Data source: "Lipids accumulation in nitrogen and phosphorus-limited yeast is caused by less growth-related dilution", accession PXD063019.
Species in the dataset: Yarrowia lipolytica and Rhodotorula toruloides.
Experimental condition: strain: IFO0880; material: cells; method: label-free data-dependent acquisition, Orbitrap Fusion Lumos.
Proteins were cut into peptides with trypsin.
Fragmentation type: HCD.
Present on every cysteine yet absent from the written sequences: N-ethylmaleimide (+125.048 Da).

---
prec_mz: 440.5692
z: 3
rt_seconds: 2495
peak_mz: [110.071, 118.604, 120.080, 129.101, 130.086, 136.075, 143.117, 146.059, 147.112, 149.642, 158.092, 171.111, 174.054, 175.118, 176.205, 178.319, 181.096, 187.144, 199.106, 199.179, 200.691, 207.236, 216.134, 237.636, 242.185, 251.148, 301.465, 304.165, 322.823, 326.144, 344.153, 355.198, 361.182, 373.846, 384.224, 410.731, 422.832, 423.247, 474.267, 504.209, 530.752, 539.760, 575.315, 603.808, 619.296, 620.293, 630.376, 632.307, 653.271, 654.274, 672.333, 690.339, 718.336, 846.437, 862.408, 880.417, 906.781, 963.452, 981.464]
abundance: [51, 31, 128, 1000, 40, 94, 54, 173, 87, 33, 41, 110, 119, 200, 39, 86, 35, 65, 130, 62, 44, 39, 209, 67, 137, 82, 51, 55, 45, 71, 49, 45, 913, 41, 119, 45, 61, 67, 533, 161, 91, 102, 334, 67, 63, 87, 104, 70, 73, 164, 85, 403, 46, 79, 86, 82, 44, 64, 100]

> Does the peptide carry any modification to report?
Yes, it is modified: oxidation to kynurenine on W5.

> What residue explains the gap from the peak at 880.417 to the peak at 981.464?
The gap amounts to 101.047; the matching residue is threonine (T) at residue mass 101.048.

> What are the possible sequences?
LKPTW(kyn)DTLGER
Match confidence: probable, 90%

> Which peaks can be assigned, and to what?
143.12 int LG-CO
158.09 y(1)-NH3+
171.11 int LG
175.12 y(1)+
181.10 y(3)++
199.11 int PT
237.64 y(4)++
242.19 b(2)+
304.17 y(2)+
344.15 y(3)-NH3+
361.18 y(3)+
474.27 y(4)+
504.21 int PTW(kyn)D
530.75 y(9)-H2O++
539.76 y(9)++
575.32 y(5)+
603.81 y(10)++
672.33 y(6)-H2O+
690.34 y(6)+
718.34 int PTW(kyn)DTL
846.44 b(7)+
862.41 y(7)-H2O+
880.42 y(7)+
963.45 y(8)-H2O+
981.46 y(8)+